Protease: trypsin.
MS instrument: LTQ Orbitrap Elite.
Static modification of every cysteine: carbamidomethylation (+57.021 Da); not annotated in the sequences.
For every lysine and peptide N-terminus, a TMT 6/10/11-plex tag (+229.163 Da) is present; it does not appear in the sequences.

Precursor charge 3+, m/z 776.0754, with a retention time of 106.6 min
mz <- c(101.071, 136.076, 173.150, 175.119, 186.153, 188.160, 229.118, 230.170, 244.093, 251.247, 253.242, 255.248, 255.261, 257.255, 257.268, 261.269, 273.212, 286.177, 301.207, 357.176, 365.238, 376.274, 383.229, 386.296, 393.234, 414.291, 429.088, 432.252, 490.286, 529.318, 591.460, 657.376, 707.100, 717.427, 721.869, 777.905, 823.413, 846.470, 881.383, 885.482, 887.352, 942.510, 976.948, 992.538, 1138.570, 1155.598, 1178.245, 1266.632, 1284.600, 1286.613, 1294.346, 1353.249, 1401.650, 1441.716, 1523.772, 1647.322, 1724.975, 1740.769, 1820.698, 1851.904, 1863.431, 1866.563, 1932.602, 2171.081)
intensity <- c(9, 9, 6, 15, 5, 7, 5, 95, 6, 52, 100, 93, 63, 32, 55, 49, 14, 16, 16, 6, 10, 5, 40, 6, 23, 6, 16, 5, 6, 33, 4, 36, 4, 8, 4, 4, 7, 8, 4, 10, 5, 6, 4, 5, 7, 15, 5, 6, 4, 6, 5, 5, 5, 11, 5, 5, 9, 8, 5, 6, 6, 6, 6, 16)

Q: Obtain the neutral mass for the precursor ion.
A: In daltons, 2325.204, from (m/z − 1.00728) × 3.

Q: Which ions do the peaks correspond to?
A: y1 +R (175.119), y5^2+ (432.252), y6 +E (992.538), y7 +Y (1155.598), b1 +A (301.207), b2 +L (414.291), b3 +D (529.318), b4 +Q (657.376), b6 +LD (885.482), b7 +G (942.510), y4-NH3 (717.427), y5-NH3 (846.470), y7-NH3 (1138.570), y8-NH3 (1266.632), a1 (273.212), a2 (386.296), LDQ internal (357.176), imm. Q (101.071), imm. Y (136.076), intact tag (230.170)

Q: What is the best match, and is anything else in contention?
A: ALDQLDGTQYEEMKAR
Confidence: 99%

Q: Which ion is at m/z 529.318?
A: Peak m/z 529.318 -> b3: the first 3 residues (ALD), charge 1+.

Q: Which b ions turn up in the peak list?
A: b1, b2, b3, b4, b6 and b7.

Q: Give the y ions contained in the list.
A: y1, y5, y6 and y7.